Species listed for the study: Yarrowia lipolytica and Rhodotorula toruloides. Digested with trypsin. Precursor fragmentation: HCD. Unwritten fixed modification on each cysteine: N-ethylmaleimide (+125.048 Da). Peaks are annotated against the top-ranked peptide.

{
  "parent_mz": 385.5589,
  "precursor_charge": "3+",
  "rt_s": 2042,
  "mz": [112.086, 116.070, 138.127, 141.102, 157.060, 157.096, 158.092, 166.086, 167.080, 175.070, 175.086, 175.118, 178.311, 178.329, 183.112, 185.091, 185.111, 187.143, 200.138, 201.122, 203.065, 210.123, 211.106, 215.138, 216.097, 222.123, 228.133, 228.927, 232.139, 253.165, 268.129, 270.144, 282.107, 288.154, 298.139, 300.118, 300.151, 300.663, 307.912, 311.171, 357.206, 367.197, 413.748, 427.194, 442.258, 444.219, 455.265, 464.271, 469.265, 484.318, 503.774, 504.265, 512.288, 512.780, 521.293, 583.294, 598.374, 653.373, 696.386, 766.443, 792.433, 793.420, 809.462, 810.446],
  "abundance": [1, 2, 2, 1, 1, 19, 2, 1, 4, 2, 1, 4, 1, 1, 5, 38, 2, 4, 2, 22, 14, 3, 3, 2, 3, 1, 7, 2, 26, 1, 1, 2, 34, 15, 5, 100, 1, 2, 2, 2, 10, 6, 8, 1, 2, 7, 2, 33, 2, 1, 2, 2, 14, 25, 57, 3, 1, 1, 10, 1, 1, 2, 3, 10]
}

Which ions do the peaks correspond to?
175.12: y1; 232.14: y2; 444.22: y4; 300.66: y5²⁺; 357.21: y6²⁺; 413.75: y7²⁺; 464.27: y8²⁺; 521.29: y9²⁺; 228.13: b2; 158.09: y1-NH3; 427.19: y4-NH3; 583.29: y5-NH3; 809.46: y7-NH3; 455.27: y8-H2O²⁺; 512.29: y9-H2O²⁺; 512.78: y9-NH3²⁺; 210.12: b2-H2O; 211.11: b2-NH3; 311.17: b3-H2O; 200.14: a2; 187.14: internal TL-CO; 215.14: internal TL; 216.10: internal NT; 112.09: Imm-R-NH3

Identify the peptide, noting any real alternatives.
INTLIRPDGR (secure)